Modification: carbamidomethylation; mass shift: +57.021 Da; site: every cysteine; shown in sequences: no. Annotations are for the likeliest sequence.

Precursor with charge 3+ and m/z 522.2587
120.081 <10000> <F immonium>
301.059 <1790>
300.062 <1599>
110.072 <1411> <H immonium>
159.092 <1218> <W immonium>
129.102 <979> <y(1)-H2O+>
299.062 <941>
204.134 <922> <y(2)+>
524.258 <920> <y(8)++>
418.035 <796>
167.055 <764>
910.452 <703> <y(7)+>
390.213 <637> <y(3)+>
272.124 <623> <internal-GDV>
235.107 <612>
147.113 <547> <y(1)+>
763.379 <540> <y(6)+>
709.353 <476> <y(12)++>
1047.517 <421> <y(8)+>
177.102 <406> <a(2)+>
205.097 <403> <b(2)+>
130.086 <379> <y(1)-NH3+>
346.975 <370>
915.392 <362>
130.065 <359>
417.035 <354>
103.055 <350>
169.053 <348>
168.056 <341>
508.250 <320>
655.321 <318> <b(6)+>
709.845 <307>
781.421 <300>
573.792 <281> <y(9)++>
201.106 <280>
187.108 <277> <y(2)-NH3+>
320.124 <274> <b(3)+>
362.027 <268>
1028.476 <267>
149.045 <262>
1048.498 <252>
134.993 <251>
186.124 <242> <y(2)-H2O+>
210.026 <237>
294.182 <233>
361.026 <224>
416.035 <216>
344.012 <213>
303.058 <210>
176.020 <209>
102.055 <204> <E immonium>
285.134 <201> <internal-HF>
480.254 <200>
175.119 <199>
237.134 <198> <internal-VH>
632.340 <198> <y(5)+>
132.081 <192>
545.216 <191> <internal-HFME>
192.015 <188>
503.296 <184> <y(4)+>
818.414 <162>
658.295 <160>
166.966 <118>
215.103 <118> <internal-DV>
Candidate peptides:
* FGDVVHFMELWGK 99%
Mods: none
Molecular formula: C75H105N17O18S
Calculated monoisotopic mass: 1563.7544 Da
Mass error: -0.1 ppm
Cleavages seen: 12 of 12
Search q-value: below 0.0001
Observed mass: 1563.754 Da
Order not fixed by the main ion series: none

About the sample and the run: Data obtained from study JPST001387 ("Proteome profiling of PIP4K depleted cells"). Sampled organism(s): Homo sapiens. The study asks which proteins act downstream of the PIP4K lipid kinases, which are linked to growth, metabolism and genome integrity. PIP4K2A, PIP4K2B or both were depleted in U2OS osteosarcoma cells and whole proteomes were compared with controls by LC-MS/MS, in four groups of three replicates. The sample: strain: U2OS; material: cells. Protease used: trypsin. Mass spectrometer used: Q Exactive.